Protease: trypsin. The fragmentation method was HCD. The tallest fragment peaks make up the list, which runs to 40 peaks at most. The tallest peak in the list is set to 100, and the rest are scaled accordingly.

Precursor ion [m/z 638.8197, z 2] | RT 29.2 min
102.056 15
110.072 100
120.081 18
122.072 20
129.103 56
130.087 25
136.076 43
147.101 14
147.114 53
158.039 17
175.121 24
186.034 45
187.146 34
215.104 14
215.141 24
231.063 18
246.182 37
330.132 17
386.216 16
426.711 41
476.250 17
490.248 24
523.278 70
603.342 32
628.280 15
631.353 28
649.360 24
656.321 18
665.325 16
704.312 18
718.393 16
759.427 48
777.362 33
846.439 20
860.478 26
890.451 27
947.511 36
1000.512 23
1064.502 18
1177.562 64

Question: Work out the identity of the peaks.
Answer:
y1 147.114
y2 246.182
y4 490.248
y5 603.342
y7 759.427
y8 860.478
y9 947.511
y11 1177.562
b2 215.104
b3 330.132
y1-18 129.103
y1-17 130.087
imm. E 102.056

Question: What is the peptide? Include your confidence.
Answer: VN(deam)DSTGVIEDVK
Probability: 99%

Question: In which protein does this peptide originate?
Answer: Iron sulfur cluster assembly protein 1, mitochondrial (ISU1, Q03020), residues 79 to 90.

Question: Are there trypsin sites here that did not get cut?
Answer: No missed cleavages.

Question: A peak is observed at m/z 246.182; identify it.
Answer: Assignment for m/z 246.182: y2, i.e. the last 2 residues (VK), charge 1+.